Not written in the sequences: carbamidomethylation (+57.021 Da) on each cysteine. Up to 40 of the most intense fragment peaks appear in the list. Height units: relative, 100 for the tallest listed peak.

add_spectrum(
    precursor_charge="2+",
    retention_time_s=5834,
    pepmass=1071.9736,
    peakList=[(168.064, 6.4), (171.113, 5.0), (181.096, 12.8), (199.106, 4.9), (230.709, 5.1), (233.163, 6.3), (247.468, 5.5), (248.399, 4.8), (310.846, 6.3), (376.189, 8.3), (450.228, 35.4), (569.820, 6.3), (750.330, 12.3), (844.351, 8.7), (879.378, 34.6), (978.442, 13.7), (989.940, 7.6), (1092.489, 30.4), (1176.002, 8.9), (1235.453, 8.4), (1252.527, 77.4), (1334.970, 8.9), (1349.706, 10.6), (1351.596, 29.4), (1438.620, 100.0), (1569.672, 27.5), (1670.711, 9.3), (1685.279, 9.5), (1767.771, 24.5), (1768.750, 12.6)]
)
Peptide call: IFDPTMSVCNVENADSSTR, 99%
PTMs: only the fixed ones; Chemical formula: C87H139N25O34S2; Intensity explained: 80%; Cleavages seen: 11 of 18; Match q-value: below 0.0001
What each peak is: {"1438.620": "y13", "1252.527": "y11", "450.228": "y4", "879.378": "y8", "1092.489": "y10", "1351.596": "y12", "1569.672": "y14", "1767.771": "y16", "978.442": "y9", "181.096": "int PT-H2O", "750.330": "y7", "1670.711": "y15", "376.189": "b3", "233.163": "a2", "171.113": "int PT-CO", "199.106": "int PT"}

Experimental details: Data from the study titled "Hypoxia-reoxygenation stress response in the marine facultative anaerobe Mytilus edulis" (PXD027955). The sample comes from Mytilus edulis. Enzyme: trypsin. Instrument: Q Exactive.